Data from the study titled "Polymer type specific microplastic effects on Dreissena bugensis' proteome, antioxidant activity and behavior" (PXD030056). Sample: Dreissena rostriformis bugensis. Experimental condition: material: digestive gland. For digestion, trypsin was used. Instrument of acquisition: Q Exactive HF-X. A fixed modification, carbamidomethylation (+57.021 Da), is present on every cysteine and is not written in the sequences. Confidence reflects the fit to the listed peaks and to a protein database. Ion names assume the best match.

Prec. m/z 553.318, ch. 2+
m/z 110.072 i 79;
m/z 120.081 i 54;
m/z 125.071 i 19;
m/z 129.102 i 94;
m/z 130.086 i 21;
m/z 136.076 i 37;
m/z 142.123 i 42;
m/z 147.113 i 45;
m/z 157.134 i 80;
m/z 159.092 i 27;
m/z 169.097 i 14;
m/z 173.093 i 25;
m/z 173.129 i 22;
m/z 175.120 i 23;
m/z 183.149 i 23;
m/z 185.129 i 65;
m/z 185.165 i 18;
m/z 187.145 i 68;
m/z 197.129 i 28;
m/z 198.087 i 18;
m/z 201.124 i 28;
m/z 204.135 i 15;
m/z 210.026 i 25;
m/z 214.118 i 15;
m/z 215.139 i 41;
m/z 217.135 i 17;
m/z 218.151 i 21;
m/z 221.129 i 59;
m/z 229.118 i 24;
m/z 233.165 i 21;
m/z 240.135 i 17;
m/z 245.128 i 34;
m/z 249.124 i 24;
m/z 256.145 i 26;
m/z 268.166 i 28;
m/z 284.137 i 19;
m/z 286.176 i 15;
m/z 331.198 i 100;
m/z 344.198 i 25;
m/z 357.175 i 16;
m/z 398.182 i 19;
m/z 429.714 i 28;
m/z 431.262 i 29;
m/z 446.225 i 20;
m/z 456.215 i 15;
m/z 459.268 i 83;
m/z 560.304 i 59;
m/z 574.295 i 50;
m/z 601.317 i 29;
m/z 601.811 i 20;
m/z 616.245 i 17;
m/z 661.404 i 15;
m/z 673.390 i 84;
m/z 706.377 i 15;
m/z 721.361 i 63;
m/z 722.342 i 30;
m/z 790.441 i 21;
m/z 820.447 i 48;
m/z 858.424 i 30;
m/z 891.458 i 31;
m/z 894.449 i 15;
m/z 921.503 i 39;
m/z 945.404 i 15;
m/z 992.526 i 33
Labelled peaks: y1 (147.11) | y2 (218.15) | y4 (431.26) | y5 (560.30) | y6 (673.39) | y8 (921.50) | b2 (185.13) | b3 (286.18) | y1-H2O (129.10) | y1-NH3 (130.09) | y2-NH3 (201.12) | b3-H2O (268.17) | a2 (157.13) | int(IEN) (357.18) | F immonium (120.08)
Candidate peptides:
* LATFIENVAK (0.99)
Modified residues: none | Formula: C51H84N12O15 | Calculated monoisotopic mass: 1104.6179 Da | Backbone bonds with an ion: 7 of 9 | Measured neutral mass: 1104.621 Da | Residues the ladder does not order: L1-A2, N7-V8